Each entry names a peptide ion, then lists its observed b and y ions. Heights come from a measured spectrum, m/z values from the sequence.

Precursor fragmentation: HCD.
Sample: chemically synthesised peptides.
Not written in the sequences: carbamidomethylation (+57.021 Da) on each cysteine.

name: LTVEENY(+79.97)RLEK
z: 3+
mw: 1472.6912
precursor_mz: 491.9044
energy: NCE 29
moz: [1160.498,1085.466,1031.456,902.413,788.370,680.811,630.287,580.753,516.232,451.710,276.155,215.139,147.113]
intensity: [11,3,8,8,4,77,100,36,12,3,2,20,13]
assignment: ["y8","b8","y7","y6","y5","y10²⁺","y9²⁺","y8²⁺","y7²⁺","y6²⁺","y2","b2","y1"]

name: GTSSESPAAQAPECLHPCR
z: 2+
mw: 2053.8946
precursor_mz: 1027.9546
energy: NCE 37
moz: [1593.726,1506.694,1409.641,1338.604,1267.567,1139.508,1068.471,842.376,753.851,570.258,569.261,432.202,175.119,159.076]
intensity: [17,60,15,25,29,47,100,18,9,7,21,65,14,6]
assignment: ["y14","y13","y12","y11","y10","y9","y8","y6","y13²⁺","y9²⁺","y4","y3","y1","b2"]

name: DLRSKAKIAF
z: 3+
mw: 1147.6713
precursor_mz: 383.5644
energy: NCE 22
moz: [600.346,549.340,517.329,492.303,478.302,472.251,460.787,456.785,400.243,385.219,382.737,350.207,339.221,336.195,300.677,275.173,237.123,229.118,166.086]
intensity: [4,15,4,100,17,3,17,19,10,3,2,1,3,4,7,3,9,3,62]
assignment: ["b5","y5","y9²⁺","b9²⁺","y4","b4","y8²⁺","b8²⁺","b7²⁺","b3","y7²⁺","y3","y6²⁺","b6²⁺","b5²⁺","y5²⁺","y2","b2","y1"]

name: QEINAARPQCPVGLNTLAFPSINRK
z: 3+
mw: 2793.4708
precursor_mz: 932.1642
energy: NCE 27
moz: [1430.811,1364.674,1333.713,1269.192,1260.706,1212.650,1168.553,1146.663,1120.110,1045.615,967.499,931.981,875.439,861.494,824.915,813.970,783.411,767.893,715.909,714.426,711.351,682.841,630.857,584.780,431.251,371.193,357.716,258.108]
intensity: [20,13,7,20,27,13,13,20,13,27,27,53,27,53,7,7,20,13,13,100,13,13,7,7,7,13,7,20]
assignment: ["y13","b12","y24²⁺","y23²⁺","y11","y22²⁺","b10","y10","y20²⁺","y9","b18²⁺","b17²⁺","b16²⁺","y7","b15²⁺","y15²⁺","b7","b14²⁺","y13²⁺","y6","b13²⁺","b12²⁺","y11²⁺","b10²⁺","y7²⁺","b3","y6²⁺","b2"]

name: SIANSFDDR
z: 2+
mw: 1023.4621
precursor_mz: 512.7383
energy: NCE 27
moz: [824.353,753.316,639.273,552.241,473.235,469.222,412.680,405.173,290.146,272.160,201.123,175.119]
intensity: [100,31,17,10,1,2,1,5,9,8,38,4]
assignment: ["y7","y6","y5","y4","b5","y8²⁺","y7²⁺","y3","y2","b3","b2","y1"]

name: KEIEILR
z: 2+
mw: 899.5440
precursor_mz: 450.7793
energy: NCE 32
moz: [772.456,643.414,613.356,530.330,401.287,371.229,288.203,258.145,175.119]
intensity: [100,88,2,32,16,3,5,4,16]
assignment: ["y6","y5","b5","y4","y3","b3","y2","b2","y1"]

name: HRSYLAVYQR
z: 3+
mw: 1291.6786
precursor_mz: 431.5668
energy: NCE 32
moz: [827.452,749.430,728.384,657.347,636.346,578.317,565.309,544.263,466.241,414.230,381.199,364.696,329.177,303.178,294.167,283.158,272.635,233.624,191.103,175.119,147.587]
intensity: [4,5,41,29,63,5,62,52,100,3,9,25,31,20,6,2,33,3,7,27,3]
assignment: ["b7","y6","b6","b5","y5","y9²⁺","y4","b4","y3","b7²⁺","b3","b6²⁺","b5²⁺","y2","b2","y4²⁺","b4²⁺","y3²⁺","b3²⁺","y1","b2²⁺"]

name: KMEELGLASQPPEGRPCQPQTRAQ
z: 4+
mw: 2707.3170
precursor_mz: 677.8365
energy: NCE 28
moz: [1087.545,1085.516,959.487,918.942,875.426,872.455,812.412,811.397,801.417,762.870,714.344,700.374,688.333,649.823,631.312,541.943,541.267,508.916,480.247,436.731,401.212]
intensity: [6,1,3,2,3,9,36,100,15,38,3,2,9,5,2,23,58,6,3,4,2]
assignment: ["b10","y9","b9","y16²⁺","y15²⁺","b8","b15²⁺","y14²⁺","b7","y13²⁺","y12²⁺","y6","b6","y11²⁺","b5","b15³⁺","y14³⁺","y13³⁺","b9²⁺","b8²⁺","b7²⁺"]

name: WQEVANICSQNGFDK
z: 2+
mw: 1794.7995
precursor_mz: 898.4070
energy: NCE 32
moz: [1481.669,1352.626,1253.558,1182.521,1068.478,955.394,795.363,708.331,580.273,543.256,466.230,444.188,315.145,262.140,147.113]
intensity: [57,21,79,55,40,100,52,10,47,9,27,63,78,7,9]
assignment: ["y13","y12","y11","y10","y9","y8","y7","y6","y5","b4","y4","b3","b2","y2","y1"]

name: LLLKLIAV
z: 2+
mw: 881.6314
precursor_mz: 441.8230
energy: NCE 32
moz: [769.555,765.560,694.523,656.471,581.438,543.386,468.354,415.292,340.259,227.175,189.123,118.086]
intensity: [13,10,34,60,66,23,62,11,23,97,64,100]
assignment: ["y7","b7","b6","y6","b5","y5","b4","y4","b3","b2","y2","y1"]

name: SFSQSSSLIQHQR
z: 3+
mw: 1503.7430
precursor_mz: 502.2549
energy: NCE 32
moz: [1055.559,968.527,881.495,794.463,681.379,635.829,592.313,568.295,537.230,528.283,484.767,441.251,440.236,397.735,341.193,322.140,303.178,235.108,175.119]
intensity: [58,26,23,19,55,100,13,84,3,65,19,19,48,6,6,6,29,52,16]
assignment: ["y9","y8","y7","y6","y5","y11²⁺","y10²⁺","y4","b5","y9²⁺","y8²⁺","y7²⁺","y3","y6²⁺","y5²⁺","b3","y2","b2","y1"]

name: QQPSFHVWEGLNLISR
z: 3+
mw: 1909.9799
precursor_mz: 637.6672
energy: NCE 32
moz: [1323.717,1186.658,1087.589,901.510,827.939,779.412,772.468,715.446,662.362,602.362,570.267,488.319,375.235,363.172,262.151,257.124,175.119]
intensity: [5,29,100,50,55,4,63,11,13,42,20,19,20,2,16,26,13]
assignment: ["y11","y10","y9","y8","y14²⁺","y13²⁺","y7","y6","y11²⁺","y5","b9²⁺","y4","y3","b6²⁺","y2","b2","y1"]

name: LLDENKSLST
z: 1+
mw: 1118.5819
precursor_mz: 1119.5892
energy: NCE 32
moz: [1000.531,913.499,893.421,800.415,778.394,713.383,649.352,585.288,535.309,471.245,342.202,227.175,207.098]
intensity: [24,46,10,100,10,29,17,32,34,22,25,14,2]
assignment: ["b9","b8","y8","b7","y7","b6","y6","b5","y5","b4","b3","b2","y2"]